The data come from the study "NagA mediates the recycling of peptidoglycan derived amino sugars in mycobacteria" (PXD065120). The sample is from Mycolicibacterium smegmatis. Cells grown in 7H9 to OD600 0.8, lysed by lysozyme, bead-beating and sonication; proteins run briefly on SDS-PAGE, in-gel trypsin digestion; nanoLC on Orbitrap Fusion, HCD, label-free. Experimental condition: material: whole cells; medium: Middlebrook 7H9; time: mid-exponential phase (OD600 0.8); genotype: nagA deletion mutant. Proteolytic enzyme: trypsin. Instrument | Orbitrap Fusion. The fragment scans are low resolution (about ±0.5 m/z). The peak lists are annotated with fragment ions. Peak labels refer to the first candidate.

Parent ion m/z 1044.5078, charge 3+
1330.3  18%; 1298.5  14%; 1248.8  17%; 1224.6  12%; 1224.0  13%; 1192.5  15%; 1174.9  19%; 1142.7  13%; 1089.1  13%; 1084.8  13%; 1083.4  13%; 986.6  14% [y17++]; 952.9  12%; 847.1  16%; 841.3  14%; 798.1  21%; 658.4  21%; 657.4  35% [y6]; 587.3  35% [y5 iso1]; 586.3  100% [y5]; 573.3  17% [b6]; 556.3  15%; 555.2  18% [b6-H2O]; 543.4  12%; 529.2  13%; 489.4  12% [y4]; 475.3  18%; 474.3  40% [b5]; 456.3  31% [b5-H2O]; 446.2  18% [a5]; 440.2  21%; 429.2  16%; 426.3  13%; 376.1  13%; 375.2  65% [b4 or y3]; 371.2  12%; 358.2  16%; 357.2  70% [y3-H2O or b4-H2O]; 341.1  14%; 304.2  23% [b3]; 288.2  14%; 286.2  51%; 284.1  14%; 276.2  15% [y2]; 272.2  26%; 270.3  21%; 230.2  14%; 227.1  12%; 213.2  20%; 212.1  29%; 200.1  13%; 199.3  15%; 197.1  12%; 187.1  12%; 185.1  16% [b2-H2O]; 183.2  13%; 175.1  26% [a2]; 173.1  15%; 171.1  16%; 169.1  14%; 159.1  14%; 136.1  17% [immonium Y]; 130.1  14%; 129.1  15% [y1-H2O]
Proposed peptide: SDTAVVIVDM[Oxidation]LNTYEHEDAELLAPNVEK
Chance of being right: 80%
Runners-up: SDTAVVIVDM[Oxidation]LNTYEHEDAELLAPVNEK - 10%